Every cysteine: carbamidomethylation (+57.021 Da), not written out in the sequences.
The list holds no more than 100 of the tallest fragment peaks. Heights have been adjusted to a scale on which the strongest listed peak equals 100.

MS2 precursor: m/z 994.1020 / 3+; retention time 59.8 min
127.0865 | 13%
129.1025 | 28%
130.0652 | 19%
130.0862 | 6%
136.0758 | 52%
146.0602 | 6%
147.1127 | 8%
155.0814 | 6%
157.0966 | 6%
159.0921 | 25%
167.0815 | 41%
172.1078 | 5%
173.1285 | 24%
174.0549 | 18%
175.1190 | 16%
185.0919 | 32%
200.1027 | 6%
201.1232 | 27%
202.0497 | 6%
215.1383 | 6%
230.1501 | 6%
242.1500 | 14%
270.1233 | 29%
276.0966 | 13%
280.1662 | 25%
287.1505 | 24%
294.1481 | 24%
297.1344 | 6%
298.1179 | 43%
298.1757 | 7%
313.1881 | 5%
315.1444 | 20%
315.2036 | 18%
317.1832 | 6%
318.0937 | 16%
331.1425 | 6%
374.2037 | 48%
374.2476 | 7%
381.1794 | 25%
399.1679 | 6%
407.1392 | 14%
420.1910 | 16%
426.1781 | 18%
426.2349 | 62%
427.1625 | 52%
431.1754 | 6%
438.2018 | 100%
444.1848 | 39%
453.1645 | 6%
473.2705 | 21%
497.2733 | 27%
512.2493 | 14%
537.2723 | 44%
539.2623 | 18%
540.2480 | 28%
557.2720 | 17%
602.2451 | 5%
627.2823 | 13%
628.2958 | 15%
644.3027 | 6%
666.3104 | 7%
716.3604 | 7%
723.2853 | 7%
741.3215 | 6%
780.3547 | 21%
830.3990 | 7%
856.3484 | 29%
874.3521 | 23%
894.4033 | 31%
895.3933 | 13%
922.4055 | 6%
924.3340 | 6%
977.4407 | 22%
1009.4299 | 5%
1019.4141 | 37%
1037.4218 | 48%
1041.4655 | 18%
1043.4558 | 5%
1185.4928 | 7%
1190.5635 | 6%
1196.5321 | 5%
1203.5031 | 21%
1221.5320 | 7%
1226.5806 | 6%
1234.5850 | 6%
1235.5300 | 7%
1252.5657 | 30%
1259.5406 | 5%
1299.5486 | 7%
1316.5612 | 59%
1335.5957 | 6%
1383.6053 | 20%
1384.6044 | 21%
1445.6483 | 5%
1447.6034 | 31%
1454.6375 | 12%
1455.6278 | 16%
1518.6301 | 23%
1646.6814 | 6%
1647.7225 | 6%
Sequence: QWEISDDYPSLQAMGW(+31.99)FNNEVGSM(+15.99)K
Estimated confidence: 90%
Modifications: dioxidation on W16 and oxidation on M24
Calculated monoisotopic mass: 2979.2691 Da
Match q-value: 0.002
From protein: Beta-crystallin A3 (CRYBA1, P05813)
Position in protein: 138-162
Protein's organism: Homo sapiens
Order taken from the database: Q1-W2, P9-L11
Annotation:
- y4, 438.2018
- int(PSLQ), 426.2349
- y11, 1316.5612
- immonium Y, 136.0758
- b3-NH3, 427.1625
- y4-CH4SO, 374.2037
- b8, 1037.4218
- y5, 537.2723
- b2-NH3, 298.1179
- int(PS-H2O), 167.0815
- b3, 444.1848
- b8-H2O, 1019.4141
- int(PS), 185.0919
- y8, 894.4033
- y12, 1447.6034
- y11-CH4SO, 1252.5657
- b7-H2O, 856.3484
- y1-H2O, 129.1025
- b4-NH3, 540.2480
- int(IS), 201.1232
- int(PSLQA), 497.2733
- int(PSL-H2O), 280.1662
- y3, 381.1794
- immonium W, 159.0921
- y2, 294.1481
- a2, 287.1505
- int(IS-CO), 173.1285
- b7, 874.3521
- y13, 1518.6301
- y5-CH4SO, 473.2705
- y12-CH4SO iso1, 1384.6044
- y7, 780.3547
- b10-H2O, 1203.5031
- y12-CH4SO, 1383.6053
- b2, 315.1444
- b4-H2O, 539.2623
- b3-H2O, 426.1781
- y9, 1041.4655
- b4, 557.2720
- int(SDD), 318.0937
- y4-H2O, 420.1910
- int(LQ), 242.1500
- int(MGW(+31.99)), 407.1392
- b5-NH3, 627.2823
- int(GW(+31.99)), 276.0966
- y13-CH4SO, 1454.6375
- y1, 147.1127
- y7-CH4SO, 716.3604
- int(PSL), 298.1757
- y6, 666.3104
- y8-CH4SO, 830.3990
- int(VG), 157.0966
- y1-NH3, 130.0862
- int(QA), 200.1027
- int(ISDD), 431.1754
- b5, 644.3027
- y14, 1646.6814
- y3-CH4SO, 317.1832
- b6-H2O, 741.3215
- y2-CH4SO, 230.1501
- b2-H2O, 297.1344
- int(QAM), 331.1425
- int(LQA), 313.1881
- a8, 1009.4299
- int(QA-CO), 172.1078
- y10, 1259.5406

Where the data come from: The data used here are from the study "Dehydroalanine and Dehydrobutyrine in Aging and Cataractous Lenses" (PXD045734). Sample origin: Homo sapiens. Digestion of the proteins employed trypsin. For these measurements the instrument was Q Exactive and fragmentation was done by HCD.